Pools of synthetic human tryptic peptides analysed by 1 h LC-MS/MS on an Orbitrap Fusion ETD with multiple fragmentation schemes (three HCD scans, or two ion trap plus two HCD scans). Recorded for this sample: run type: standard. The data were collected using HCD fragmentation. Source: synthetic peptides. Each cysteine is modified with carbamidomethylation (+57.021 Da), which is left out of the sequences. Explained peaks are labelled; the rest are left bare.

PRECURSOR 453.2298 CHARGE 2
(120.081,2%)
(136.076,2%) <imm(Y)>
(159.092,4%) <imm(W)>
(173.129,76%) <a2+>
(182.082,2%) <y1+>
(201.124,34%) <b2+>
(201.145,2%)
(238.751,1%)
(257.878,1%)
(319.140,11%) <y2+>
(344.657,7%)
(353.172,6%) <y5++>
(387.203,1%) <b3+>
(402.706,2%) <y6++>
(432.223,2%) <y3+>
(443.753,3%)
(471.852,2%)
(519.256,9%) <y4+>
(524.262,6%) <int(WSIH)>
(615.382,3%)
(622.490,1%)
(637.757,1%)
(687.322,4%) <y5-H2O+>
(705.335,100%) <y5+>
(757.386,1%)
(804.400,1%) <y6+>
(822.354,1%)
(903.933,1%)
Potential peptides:
  TVWSIHY (confidence 99%)
Monoisotopic mass: 904.4443 Da; Intensity explained: 91%; Backbone bonds with an ion: 6 of 6; Order not shown by the fragments: none